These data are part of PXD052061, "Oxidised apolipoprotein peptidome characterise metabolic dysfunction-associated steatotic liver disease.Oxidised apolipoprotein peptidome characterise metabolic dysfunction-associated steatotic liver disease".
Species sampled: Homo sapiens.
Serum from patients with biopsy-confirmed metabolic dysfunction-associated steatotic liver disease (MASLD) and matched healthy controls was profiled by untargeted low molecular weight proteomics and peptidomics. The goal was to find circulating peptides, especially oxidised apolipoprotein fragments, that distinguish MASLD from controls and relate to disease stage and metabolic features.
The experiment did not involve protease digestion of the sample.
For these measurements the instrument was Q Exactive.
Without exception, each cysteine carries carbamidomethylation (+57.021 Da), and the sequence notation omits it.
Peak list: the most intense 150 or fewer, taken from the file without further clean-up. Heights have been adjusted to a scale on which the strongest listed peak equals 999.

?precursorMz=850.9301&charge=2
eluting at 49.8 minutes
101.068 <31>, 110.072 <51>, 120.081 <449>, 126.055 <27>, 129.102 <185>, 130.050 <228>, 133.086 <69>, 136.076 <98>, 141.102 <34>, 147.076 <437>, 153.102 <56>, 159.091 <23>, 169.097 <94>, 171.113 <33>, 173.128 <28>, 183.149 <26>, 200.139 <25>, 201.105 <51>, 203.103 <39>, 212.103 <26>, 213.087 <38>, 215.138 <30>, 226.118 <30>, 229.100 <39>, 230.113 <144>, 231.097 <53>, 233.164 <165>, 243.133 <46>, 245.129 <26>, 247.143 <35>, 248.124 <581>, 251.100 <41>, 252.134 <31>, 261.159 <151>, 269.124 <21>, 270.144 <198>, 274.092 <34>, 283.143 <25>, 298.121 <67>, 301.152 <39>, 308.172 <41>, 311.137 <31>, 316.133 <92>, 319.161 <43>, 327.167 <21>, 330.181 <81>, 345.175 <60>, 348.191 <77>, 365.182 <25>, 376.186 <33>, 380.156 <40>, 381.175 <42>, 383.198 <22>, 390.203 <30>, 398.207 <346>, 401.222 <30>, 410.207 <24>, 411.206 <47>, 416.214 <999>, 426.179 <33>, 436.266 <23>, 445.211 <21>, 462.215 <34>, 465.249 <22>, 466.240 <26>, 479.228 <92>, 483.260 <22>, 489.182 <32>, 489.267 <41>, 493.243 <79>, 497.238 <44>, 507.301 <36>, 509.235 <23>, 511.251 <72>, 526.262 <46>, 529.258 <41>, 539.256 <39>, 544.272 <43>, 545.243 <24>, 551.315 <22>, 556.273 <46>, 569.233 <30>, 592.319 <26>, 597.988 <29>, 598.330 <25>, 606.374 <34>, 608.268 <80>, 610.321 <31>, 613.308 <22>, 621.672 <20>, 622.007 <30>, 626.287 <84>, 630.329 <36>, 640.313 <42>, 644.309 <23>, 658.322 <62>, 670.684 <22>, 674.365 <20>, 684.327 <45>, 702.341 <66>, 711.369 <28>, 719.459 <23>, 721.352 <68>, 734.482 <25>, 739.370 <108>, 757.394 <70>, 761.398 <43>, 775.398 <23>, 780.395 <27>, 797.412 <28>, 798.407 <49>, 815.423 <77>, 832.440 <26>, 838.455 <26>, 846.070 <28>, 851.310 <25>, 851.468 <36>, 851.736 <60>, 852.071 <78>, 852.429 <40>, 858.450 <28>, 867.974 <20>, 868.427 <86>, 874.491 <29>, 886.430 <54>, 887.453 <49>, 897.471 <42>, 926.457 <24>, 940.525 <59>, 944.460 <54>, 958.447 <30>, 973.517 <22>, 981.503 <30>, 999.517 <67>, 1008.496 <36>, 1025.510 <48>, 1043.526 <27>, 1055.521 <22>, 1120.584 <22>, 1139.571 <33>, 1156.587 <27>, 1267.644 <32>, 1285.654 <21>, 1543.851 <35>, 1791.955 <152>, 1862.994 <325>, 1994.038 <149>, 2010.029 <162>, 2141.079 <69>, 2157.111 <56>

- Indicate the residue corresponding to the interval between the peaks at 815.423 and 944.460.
  The residue matching the gap of 129.037 is glutamate (E), residue mass 129.043.

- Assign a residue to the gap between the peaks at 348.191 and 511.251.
  The match is tyrosine (Y): gap 163.060, residue mass 163.063.

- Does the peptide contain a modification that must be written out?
  No modifications to list.

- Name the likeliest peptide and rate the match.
  FLSYFVELGTQPATQ (0.99)

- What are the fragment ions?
  y1: 147.076
y2: 248.124
y3: 319.161
y4: 416.214
y5: 544.272
y7: 702.341
y8: 815.423
y9: 944.460
y10: 1043.526
b2: 261.159
b3: 348.191
b4: 511.251
b5: 658.322
b6: 757.394
b7: 886.430
b8: 999.517
b11: 1285.654
y1-NH3: 130.050
y2-H2O: 230.113
y2-NH3: 231.097
y3-H2O: 301.152
y4-H2O: 398.207
y5-H2O: 526.262
y7-H2O: 684.327
y8-H2O: 797.412
y9-H2O: 926.457
b3-H2O: 330.181
b4-H2O: 493.243
b5-H2O: 640.313
b7-H2O: 868.427
b8-H2O: 981.503
b10-H2O: 1139.571
b11-H2O: 1267.644
a2: 233.164
a4: 483.260
a5: 630.329
int. PA-CO: 141.102
int. PA: 169.097
int. LG: 171.113
int. EL-CO: 215.138
int. QP: 226.118
int. EL: 243.133
int. FV: 247.143
int. SY: 251.100
int. PAT-H2O: 252.134
int. PAT: 270.144
int. YF-CO: 283.143
int. YF: 311.137
int. TQP: 327.167
int. FVE: 376.186
int. YFV: 410.207
int. FVEL: 489.267
int. SYFV: 497.238
imm. F: 120.081
imm. Y: 136.076

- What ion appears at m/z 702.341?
  The annotation at m/z 702.341 is y7, which stands for the last 7 residues (GTQPATQ), charge 1+.

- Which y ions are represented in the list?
  y1, y2, y3, y4, y5, y7, y8, y9 and y10.

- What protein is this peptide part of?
  Apolipoprotein A-II (APOA2, P02652), residues 86 to 100.